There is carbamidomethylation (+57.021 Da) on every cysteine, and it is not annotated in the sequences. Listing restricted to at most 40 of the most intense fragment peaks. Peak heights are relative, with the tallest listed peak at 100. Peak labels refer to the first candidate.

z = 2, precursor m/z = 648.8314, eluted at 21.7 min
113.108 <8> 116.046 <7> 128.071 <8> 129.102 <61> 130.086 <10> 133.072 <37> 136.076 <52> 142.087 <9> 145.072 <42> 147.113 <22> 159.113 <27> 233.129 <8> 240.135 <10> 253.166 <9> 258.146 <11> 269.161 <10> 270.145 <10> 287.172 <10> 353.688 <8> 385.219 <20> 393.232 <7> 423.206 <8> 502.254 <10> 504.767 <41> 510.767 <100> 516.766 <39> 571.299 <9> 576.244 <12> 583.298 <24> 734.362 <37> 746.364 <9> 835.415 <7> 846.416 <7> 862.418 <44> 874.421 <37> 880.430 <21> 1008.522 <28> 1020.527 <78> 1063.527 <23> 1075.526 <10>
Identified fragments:
m/z 147.113: y1+ +K
m/z 880.430: y7+
m/z 1008.522: y8+ +K
m/z 504.767: y8++
m/z 734.362: b6+
m/z 862.418: b7+ +Q
m/z 129.102: y1-H2O+
m/z 130.086: y1-NH3+
m/z 136.076: imm Y
Sequence: KCKPYGQKCK
Match confidence: confident, 98%
Lower-ranked matches: n/a
PTMs: only the fixed ones
Formula: C55H93N17O15S2
Intensity explained: 34%
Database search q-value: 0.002
Protein: U-theraphotoxin-Pv9a (Pv_tr_11074.t1, A0A9Y0AWK4)
Neutral mass: 1295.648 Da

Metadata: Organism: Mus musculus. Conditions of this sample: fraction: SAX fraction pH 3. Protease used: trypsin. Spectra were acquired by HCD fragmentation.